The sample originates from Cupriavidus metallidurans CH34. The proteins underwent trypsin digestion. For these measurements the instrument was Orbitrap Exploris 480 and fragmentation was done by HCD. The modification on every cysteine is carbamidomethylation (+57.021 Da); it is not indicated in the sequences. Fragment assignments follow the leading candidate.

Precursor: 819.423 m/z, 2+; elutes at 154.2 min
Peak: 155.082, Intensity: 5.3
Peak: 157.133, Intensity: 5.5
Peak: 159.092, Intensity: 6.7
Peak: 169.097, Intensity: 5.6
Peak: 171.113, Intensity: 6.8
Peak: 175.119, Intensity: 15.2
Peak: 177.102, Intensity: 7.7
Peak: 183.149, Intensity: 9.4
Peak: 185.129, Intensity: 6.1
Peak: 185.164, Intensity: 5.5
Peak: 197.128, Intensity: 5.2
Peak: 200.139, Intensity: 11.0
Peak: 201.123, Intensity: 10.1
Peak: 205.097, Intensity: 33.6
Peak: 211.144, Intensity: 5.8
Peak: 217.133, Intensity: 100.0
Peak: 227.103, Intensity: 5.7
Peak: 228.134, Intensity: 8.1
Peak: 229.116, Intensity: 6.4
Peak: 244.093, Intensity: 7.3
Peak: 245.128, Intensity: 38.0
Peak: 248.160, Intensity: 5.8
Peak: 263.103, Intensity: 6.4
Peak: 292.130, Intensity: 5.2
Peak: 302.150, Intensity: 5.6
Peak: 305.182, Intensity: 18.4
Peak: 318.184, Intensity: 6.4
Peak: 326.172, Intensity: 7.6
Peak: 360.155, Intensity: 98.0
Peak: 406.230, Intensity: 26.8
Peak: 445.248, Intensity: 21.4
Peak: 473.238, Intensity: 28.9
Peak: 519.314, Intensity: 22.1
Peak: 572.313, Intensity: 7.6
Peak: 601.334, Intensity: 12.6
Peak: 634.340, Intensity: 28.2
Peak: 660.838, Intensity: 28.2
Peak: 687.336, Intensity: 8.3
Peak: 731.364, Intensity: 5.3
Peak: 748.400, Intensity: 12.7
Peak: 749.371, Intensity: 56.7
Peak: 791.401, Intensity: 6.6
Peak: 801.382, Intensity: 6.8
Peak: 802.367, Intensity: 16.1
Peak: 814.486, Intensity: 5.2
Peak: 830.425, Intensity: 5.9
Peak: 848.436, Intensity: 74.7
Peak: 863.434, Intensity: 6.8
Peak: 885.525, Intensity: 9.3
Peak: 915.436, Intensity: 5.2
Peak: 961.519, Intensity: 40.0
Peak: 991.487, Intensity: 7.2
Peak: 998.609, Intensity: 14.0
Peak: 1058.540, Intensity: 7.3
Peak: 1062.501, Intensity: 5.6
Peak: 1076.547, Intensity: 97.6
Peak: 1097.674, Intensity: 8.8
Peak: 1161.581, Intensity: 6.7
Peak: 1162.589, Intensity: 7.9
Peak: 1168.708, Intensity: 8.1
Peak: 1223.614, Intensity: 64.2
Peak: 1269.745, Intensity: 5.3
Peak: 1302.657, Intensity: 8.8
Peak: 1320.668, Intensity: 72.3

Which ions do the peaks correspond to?
248.160 y(2)
305.182 y(3)
406.230 y(4)
519.314 y(5)
634.340 y(6)
749.371 y(7)
848.436 y(8)
961.519 y(9)
1076.547 y(10)
1223.614 y(11)
1320.668 y(12)
660.838 y(12)^2
205.097 b(2)
318.184 b(3)
830.425 y(8)-H2O
1058.540 y(10)-H2O
1302.657 y(12)-H2O
177.102 a(2)
171.113 internal GI
183.149 internal IP-CO
201.123 internal DI-CO
211.144 internal IP
217.133 internal PF-CO
229.116 internal DI
245.128 internal PF
263.103 internal FD
360.155 internal PFD
473.238 internal IPFD
687.336 internal PFDIVD

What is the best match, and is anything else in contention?
FGIPFDIVDDLTGTK
Probability: 0.99